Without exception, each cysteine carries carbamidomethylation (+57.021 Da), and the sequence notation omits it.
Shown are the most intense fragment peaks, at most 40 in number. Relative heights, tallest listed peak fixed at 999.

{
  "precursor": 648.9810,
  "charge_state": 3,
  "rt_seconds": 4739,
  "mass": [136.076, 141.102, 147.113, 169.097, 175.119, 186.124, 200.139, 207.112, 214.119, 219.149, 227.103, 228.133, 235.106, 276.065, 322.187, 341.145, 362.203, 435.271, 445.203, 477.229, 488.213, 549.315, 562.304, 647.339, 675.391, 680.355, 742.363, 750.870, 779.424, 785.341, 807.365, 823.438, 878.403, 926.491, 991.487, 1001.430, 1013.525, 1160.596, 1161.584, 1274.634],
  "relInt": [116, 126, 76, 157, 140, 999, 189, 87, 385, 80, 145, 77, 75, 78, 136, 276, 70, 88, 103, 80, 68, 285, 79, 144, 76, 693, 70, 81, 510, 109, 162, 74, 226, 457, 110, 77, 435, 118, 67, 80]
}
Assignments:
175.12  y1
322.19  y2
435.27  y3
549.32  y4
680.36  y5
779.42  y6
926.49  y7
1013.53  y8
1160.60  y9
1274.63  y10
750.87  y12^2
214.12  b2
445.20  b5
785.34  b8
742.36  y12-NH3^2
341.15  b4-NH3
1001.43  b10-H2O
186.12  a2
207.11  internal FS-CO
227.10  internal PE
235.11  internal FS
488.21  internal PENF
Call: NVSGSPENFSFVMNIFR (0.99)
PTMs: none | Chemical formula: C87H129N23O26S | Precursor error: +0.6 ppm | Matched intensity: 73% | Bond coverage: 12 of 16 | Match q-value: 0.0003 | Protein match: Very long-chain specific acyl-CoA dehydrogenase, mitochondrial (PSYICH_LOCUS4411, A0A9P0CMP5) | Protein's organism: Psylliodes chrysocephalus | Order not fixed by the main ion series: N1-V2, S3-S5, P6-E7
Probably mixed in: NIQEIAATLLACGIDSQK, charge 3, m/z 649.01; its peaks: y1 147.11, b2 228.13, y3 362.20, y4 477.23, y6 647.34, y7 807.37, y8 878.40, y9 991.49

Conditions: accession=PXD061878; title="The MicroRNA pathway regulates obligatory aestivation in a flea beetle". Sample from Psylliodes chrysocephalus. The sample: material: whole body, adult females (pool of 4). Digestion: trypsin. Instrument used: Q Exactive. Fragmentation used: HCD.